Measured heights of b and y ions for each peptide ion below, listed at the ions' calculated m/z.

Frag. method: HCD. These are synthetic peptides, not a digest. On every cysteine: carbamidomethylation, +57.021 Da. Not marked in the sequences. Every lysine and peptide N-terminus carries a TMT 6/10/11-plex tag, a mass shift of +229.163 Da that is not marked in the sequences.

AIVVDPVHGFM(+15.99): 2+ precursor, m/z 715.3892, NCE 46
> 166.05 = 250 [y(1)]
> 301.21 = 709 [b(1)]
> 313.12 = 60 [y(2)]
> 370.14 = 20 [y(3)]
> 414.29 = 999 [b(2)]
> 507.20 = 60 [y(4)]
> 513.36 = 869 [b(3)]
> 612.43 = 250 [b(4)]
> 727.46 = 879 [b(5)]
> 824.51 = 70 [b(6)]
> 923.58 = 70 [b(7)]

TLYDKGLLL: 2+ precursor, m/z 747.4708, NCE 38
> 245.19 = 40 [y(2)]
> 331.22 = 470 [b(1)]
> 415.29 = 30 [y(4)]
> 444.30 = 300 [b(2)]
> 540.33 = 180 [b(5) 2+]
> 568.84 = 490 [b(6) 2+]
> 607.37 = 160 [b(3)]
> 625.38 = 999 [b(7) 2+]
> 681.92 = 549 [b(8) 2+]
> 722.39 = 639 [b(4)]
> 772.55 = 440 [y(5)]
> 887.58 = 100 [y(6)]
> 1050.64 = 130 [y(7)]
> 1136.67 = 10 [b(6)]
> 1163.72 = 100 [y(8)]

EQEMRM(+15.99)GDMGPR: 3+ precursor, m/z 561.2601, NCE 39
> 175.12 = 159 [y(1)]
> 272.17 = 32 [y(2)]
> 329.19 = 85 [y(3)]
> 359.21 = 128 [b(1)]
> 452.23 = 149 [b(5) 2+]
> 460.23 = 999 [y(4)]
> 487.27 = 170 [b(2)]
> 533.73 = 85 [y(9) 2+]
> 575.26 = 42 [y(5)]
> 611.77 = 202 [b(8) 2+]
> 616.31 = 531 [b(3)]
> 632.28 = 191 [y(6)]
> 662.28 = 11 [y(11) 2+]
> 677.29 = 32 [b(9) 2+]
> 705.80 = 64 [b(10) 2+]
> 747.35 = 85 [b(4)]
> 779.32 = 21 [y(7)]

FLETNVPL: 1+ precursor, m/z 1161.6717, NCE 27
> 229.15 = 10 [y(2)]
> 377.24 = 40 [b(1)]
> 490.32 = 50 [b(2)]
> 619.37 = 110 [b(3)]
> 720.41 = 80 [b(4)]
> 834.46 = 420 [b(5)]
> 933.52 = 999 [b(6)]
> 1030.58 = 10 [b(7)]

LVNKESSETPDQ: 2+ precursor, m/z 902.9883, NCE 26
> 147.08 = 20 [y(1)]
> 262.10 = 20 [y(2)]
> 343.25 = 50 [b(1)]
> 359.16 = 220 [y(3)]
> 442.32 = 50 [b(2)]
> 460.20 = 60 [y(4)]
> 556.37 = 20 [b(3)]
> 565.35 = 30 [b(6) 2+]
> 608.87 = 40 [b(7) 2+]
> 673.39 = 280 [b(8) 2+]
> 723.91 = 749 [b(9) 2+]
> 772.44 = 20 [b(10) 2+]
> 829.95 = 999 [b(11) 2+]
> 913.62 = 20 [b(4)]
> 1042.67 = 40 [b(5)]
> 1129.70 = 20 [b(6)]
> 1216.73 = 20 [b(7)]
> 1249.61 = 10 [y(9)]
> 1345.77 = 80 [b(8)]
> 1363.65 = 30 [y(10)]
> 1446.82 = 180 [b(9)]
> 1462.72 = 40 [y(11)]

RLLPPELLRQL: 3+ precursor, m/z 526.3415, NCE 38
> 132.10 = 70 [y(1)]
> 193.64 = 370 [b(1) 2+]
> 250.18 = 270 [b(2) 2+]
> 260.16 = 50 [y(2)]
> 306.72 = 480 [b(3) 2+]
> 355.25 = 689 [b(4) 2+]
> 386.27 = 160 [b(1)]
> 403.78 = 230 [b(5) 2+]
> 416.26 = 130 [y(3)]
> 434.77 = 180 [y(7) 2+]
> 468.30 = 789 [b(6) 2+]
> 483.29 = 609 [y(8) 2+]
> 499.36 = 120 [b(2)]
> 524.84 = 729 [b(7) 2+]
> 529.35 = 340 [y(4)]
> 581.38 = 280 [b(8) 2+]
> 612.44 = 300 [b(3)]
> 642.43 = 430 [y(5)]
> 659.43 = 110 [b(9) 2+]
> 771.47 = 300 [y(6)]
> 868.53 = 999 [y(7)]
> 935.59 = 100 [b(6)]
> 965.58 = 400 [y(8)]
> 1048.67 = 40 [b(7)]
> 1078.66 = 60 [y(9)]
> 1191.75 = 20 [y(10)]

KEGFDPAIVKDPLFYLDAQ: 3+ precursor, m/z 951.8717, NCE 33
> 147.08 = 180 [y(1)]
> 218.11 = 120 [y(2)]
> 333.14 = 40 [y(3)]
> 358.74 = 30 [b(2) 2+]
> 446.22 = 30 [y(4)]
> 460.78 = 20 [b(4) 2+]
> 518.30 = 999 [b(5) 2+]
> 566.82 = 20 [b(6) 2+]
> 587.43 = 10 [b(1)]
> 602.34 = 90 [b(7) 2+]
> 609.29 = 30 [y(5)]
> 658.88 = 90 [b(8) 2+]
> 708.42 = 40 [b(9) 2+]
> 887.05 = 80 [b(10) 2+]
> 944.56 = 220 [b(11) 2+]
> 966.49 = 20 [y(8)]
> 1035.59 = 100 [b(5)]
> 1049.63 = 60 [b(13) 2+]
> 1123.16 = 70 [b(14) 2+]
> 1204.70 = 50 [b(15) 2+]
> 1261.24 = 20 [b(16) 2+]
> 1318.75 = 40 [b(17) 2+]
> 1354.27 = 20 [b(18) 2+]

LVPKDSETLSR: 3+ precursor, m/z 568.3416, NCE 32
> 175.12 = 420 [y(1)]
> 262.15 = 30 [y(2)]
> 343.25 = 410 [b(1)]
> 375.24 = 30 [y(3)]
> 442.32 = 490 [b(2)]
> 448.82 = 110 [b(4) 2+]
> 476.28 = 250 [y(4)]
> 506.33 = 999 [b(5) 2+]
> 549.85 = 90 [b(6) 2+]
> 605.33 = 20 [y(5)]
> 614.37 = 480 [b(7) 2+]
> 631.35 = 909 [y(9) 2+]
> 664.89 = 460 [b(8) 2+]
> 680.89 = 440 [y(10) 2+]
> 692.36 = 579 [y(6)]
> 721.44 = 290 [b(9) 2+]
> 764.95 = 430 [b(10) 2+]
> 807.38 = 60 [y(7)]
> 1261.69 = 50 [y(9)]

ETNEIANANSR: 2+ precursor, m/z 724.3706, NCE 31
> 175.12 = 220 [y(1)]
> 262.15 = 80 [y(2)]
> 359.21 = 460 [b(1)]
> 376.19 = 50 [y(3)]
> 447.23 = 130 [y(4)]
> 460.26 = 180 [b(2)]
> 561.27 = 100 [y(5)]
> 574.30 = 150 [b(3)]
> 632.31 = 270 [y(6)]
> 703.35 = 999 [b(4)]
> 745.40 = 430 [y(7)]
> 816.43 = 559 [b(5)]
> 874.44 = 130 [y(8)]
> 887.47 = 390 [b(6)]
> 988.48 = 190 [y(9)]
> 1001.51 = 250 [b(7)]
> 1072.55 = 220 [b(8)]
> 1089.53 = 609 [y(10)]
> 1186.59 = 110 [b(9)]
> 1273.62 = 150 [b(10)]